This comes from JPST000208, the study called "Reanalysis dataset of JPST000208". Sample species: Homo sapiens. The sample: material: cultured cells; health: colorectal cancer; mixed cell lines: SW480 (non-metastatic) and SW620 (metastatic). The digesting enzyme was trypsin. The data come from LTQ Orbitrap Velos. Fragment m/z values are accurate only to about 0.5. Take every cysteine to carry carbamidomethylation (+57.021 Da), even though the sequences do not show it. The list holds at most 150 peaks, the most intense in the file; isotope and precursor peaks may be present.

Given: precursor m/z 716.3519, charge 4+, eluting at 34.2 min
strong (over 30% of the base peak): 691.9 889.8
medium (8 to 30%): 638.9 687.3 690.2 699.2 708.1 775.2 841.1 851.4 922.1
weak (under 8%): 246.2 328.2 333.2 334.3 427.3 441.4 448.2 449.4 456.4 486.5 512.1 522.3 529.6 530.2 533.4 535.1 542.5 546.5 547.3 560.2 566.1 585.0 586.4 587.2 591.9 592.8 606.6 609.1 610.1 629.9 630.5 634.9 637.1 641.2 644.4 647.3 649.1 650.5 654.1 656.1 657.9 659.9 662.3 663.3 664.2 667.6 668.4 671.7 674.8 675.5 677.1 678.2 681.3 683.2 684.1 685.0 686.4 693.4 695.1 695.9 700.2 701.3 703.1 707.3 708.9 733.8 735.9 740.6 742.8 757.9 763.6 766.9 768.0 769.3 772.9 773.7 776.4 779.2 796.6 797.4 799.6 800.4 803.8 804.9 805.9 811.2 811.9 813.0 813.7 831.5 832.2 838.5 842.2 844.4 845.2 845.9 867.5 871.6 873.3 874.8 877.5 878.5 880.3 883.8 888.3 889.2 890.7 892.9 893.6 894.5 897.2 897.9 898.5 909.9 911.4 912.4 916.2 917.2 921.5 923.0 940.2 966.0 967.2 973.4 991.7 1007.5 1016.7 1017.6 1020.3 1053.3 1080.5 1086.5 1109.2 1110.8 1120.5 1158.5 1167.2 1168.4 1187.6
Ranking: {"VPDDIYKTHLENNRFGGSGSQVDSAR": "99%"}
Modifications: none | Chemical formula: C121H188N38O43 | Precursor mass error: +3.2 ppm | Explained intensity: 22% | Protein's organism: Homo sapiens | Neutral mass: 2861.378 Da
Peak assignments:
* 333.2 = y3
* 448.2 = y4
* 547.3 = y5
* 841.1 = y16^2
* 1016.7 = y19^2
* 775.2 = y21^3
* 851.4 = y23^3
* 889.8 = y24^3
* 922.1 = b15^2 or y25^3
* 449.4 = y4+i